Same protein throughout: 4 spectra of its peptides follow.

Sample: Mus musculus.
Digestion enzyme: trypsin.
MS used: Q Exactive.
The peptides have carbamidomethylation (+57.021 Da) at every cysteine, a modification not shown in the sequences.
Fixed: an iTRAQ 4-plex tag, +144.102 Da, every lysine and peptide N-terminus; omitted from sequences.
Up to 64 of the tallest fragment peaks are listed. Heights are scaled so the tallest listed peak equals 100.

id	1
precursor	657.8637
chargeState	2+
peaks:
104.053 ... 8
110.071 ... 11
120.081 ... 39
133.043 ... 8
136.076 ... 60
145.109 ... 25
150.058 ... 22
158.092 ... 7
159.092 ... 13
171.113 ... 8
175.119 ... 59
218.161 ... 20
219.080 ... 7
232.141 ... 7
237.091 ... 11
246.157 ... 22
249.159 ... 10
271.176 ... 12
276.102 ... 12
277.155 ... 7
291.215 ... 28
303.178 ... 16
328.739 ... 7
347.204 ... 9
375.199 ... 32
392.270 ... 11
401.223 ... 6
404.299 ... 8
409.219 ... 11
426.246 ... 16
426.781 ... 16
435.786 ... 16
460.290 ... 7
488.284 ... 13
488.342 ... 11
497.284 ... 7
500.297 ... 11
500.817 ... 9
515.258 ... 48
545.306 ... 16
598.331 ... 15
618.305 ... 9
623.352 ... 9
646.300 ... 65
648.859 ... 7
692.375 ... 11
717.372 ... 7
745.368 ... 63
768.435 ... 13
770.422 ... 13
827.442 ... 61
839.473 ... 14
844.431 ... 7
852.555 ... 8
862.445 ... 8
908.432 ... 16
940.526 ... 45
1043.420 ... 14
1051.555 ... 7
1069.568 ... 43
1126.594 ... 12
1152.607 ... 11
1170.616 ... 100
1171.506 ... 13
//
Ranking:
1. TELGFTSFIR, very strong
Assigned peaks:
175.119  y1
623.352  y5
770.422  y6
827.442  y7
940.526  y8
1069.568  y9
246.157  b1
375.199  b2
488.284  b3
545.306  b4
692.375  b5
158.092  y1-NH3
271.176  y2-NH3
303.178  y5-H2O 2+
1051.555  y9-H2O
862.445  b7-H2O
218.161  a1
347.204  a2
460.290  a3
648.859  precursor-H2O 2+
120.081  imm(F)
145.109  whole tag

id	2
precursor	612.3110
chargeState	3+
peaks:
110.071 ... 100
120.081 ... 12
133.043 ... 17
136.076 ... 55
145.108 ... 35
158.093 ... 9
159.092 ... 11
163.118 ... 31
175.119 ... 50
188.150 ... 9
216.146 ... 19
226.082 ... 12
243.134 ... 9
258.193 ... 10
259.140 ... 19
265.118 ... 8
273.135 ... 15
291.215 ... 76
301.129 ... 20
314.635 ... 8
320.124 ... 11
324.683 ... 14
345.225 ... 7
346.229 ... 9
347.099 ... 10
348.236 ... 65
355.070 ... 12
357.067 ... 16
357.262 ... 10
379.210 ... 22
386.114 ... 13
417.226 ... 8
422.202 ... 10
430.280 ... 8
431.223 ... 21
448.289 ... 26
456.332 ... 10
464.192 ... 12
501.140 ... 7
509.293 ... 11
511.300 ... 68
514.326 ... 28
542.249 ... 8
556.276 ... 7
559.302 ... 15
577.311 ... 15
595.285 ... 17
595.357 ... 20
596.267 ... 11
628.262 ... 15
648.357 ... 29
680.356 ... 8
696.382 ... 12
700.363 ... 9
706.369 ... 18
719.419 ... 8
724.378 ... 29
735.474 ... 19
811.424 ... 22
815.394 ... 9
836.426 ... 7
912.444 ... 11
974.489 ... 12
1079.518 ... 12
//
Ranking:
1. AYPTFHYYHYGK, very strong
Assigned peaks:
291.215  y1
348.236  y2
511.300  y3
648.357  y4
324.683  y4 2+
811.424  y5
974.489  y6
556.276  y7 2+
216.146  b1
379.210  b2
577.311  b4
724.378  b5
431.223  b6 2+
559.302  b4-H2O
706.369  b5-H2O
188.150  a1
696.382  a5
273.135  int(HY-CO)
301.129  int(HY)
464.192  int(HYY)
110.071  imm(H)
120.081  imm(F)
136.076  imm(Y)
145.108  whole tag

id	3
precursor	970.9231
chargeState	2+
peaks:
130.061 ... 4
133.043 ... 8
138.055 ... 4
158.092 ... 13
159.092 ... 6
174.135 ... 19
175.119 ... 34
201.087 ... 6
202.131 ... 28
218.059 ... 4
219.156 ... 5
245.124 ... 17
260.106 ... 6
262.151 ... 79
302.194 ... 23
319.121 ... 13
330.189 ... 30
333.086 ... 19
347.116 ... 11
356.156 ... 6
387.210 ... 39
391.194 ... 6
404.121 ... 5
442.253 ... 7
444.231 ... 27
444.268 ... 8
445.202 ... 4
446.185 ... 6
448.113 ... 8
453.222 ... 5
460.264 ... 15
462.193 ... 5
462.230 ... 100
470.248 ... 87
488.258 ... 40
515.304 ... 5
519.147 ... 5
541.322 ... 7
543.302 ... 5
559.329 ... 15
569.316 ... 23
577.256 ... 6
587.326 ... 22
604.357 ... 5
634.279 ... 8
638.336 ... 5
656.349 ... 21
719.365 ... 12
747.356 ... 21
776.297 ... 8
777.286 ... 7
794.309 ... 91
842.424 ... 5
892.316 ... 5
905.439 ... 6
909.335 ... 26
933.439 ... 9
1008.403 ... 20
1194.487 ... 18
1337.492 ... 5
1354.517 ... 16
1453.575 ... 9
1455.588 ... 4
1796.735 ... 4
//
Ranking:
1. GQGTVCWVDCGDAESR, very strong
Assigned peaks:
175.119  y1
262.151  y2
391.194  y3
462.230  y4
577.256  y5
634.279  y6
794.309  y7
909.335  y8
1008.403  y9
1194.487  y10
1354.517  y11
1453.575  y12
202.131  b1
330.189  b2
387.210  b3
488.258  b4
587.326  b5
747.356  b6
933.439  b7
158.092  y1-NH3
245.124  y2-NH3
445.202  y4-NH3
776.297  y7-H2O
777.286  y7-NH3
892.316  y8-NH3
1337.492  y11-NH3
470.248  b4-H2O
569.316  b5-H2O
174.135  a1
302.194  a2
460.264  a4
559.329  a5
719.365  a6
905.439  a7
201.087  int(AE)
218.059  int(CG)
260.106  int(VC)
319.121  int(CW-CO)
333.086  int(DCG)
347.116  int(CW)
404.121  int(CGDA)
446.185  int(VCW)
448.113  int(DCGD)
133.043  imm(C(cam))
159.092  imm(W)

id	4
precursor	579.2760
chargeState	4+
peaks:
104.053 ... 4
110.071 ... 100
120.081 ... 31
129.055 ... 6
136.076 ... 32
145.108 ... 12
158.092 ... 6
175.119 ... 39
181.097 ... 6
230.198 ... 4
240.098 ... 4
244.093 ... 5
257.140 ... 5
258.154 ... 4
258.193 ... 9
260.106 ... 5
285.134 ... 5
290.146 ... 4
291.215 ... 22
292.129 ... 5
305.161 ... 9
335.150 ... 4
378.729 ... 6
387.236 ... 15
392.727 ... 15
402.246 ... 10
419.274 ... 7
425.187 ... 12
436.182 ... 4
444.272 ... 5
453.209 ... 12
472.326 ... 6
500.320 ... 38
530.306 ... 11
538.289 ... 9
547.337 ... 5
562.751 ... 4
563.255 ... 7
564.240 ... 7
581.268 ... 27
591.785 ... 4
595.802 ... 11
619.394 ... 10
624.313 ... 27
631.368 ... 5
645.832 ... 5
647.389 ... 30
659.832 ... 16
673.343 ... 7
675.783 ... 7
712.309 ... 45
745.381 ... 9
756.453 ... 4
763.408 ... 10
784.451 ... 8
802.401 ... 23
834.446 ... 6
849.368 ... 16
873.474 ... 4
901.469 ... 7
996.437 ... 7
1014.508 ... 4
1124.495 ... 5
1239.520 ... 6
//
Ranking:
1. IELFHYQDGAFHMQYDR, very strong
Assigned peaks:
175.119  y1
290.146  y2
453.209  y3
581.268  y4
712.309  y5
849.368  y6
425.187  y6 2+
996.437  y7
1124.495  y9
562.751  y9 2+
1239.520  y10
258.193  b1
387.236  b2
500.320  b3
647.389  b4
784.451  b5
392.727  b5 2+
538.289  b7 2+
595.802  b8 2+
624.313  b9 2+
659.832  b10 2+
158.092  y1-NH3
436.182  y3-NH3
563.255  y4-H2O
564.240  y4-NH3
675.783  y11-NH3 2+
230.198  a1
472.326  a3
619.394  a4
756.453  a5
244.093  int(QD)
257.140  int(FH-CO)
260.106  int(MQ)
285.134  int(FH)
292.129  int(YQ)
104.053  imm(M)
110.071  imm(H)
120.081  imm(F)
136.076  imm(Y)
145.108  whole tag

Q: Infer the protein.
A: Protein disulfide-isomerase A5 (Pdia5, Q921X9).

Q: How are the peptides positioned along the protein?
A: GQGTVCWVDCGDAESR (74-89), IELFHYQDGAFHMQYDR (106-122), AYPTFHYYHYGK (470-481), TELGFTSFIR (491-500).

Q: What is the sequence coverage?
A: 55 of 517 residues; coverage 11%.